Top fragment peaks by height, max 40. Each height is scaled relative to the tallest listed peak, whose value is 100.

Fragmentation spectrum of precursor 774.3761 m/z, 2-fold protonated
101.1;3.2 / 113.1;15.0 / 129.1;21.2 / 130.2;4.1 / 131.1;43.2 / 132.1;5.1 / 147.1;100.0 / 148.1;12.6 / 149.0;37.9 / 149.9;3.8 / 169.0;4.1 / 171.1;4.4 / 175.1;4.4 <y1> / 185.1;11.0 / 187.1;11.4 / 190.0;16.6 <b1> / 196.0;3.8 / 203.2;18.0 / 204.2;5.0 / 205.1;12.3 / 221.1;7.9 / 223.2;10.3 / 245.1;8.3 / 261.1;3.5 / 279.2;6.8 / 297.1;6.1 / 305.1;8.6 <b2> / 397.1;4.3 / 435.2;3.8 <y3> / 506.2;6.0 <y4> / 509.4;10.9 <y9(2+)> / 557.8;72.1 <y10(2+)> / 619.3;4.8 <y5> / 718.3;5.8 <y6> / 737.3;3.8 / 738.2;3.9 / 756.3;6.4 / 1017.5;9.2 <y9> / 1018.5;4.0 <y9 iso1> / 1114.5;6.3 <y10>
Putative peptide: (+42.01)-M(+15.99)DEPPSDVLAFLR
Chance of being right: 0.99
Molecular formula: C68H106N16O23S; Monoisotopic mass: 1546.7337 Da; Error: +2.5 ppm; Backbone bonds with an ion: 9 of 12; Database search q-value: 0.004; Organism: Mus musculus; Residues the ladder does not order: P5-D7, F11-L12

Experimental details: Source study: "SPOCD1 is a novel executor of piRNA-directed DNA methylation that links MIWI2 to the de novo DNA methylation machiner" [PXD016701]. Derived from Mus musculus. Experimental condition: material: foetal testis; time: embryonic day 16.5; genotype: Spocd1 HA-tagged (Spocd1HA/+); treatment: benzonase; extract: anti-HA immunoprecipitation. The enzyme used for digestion was trypsin. Instrument: Orbitrap Fusion Lumos; fragmentation: HCD. Low-resolution MS/MS; allow 0.5 m/z on fragment masses.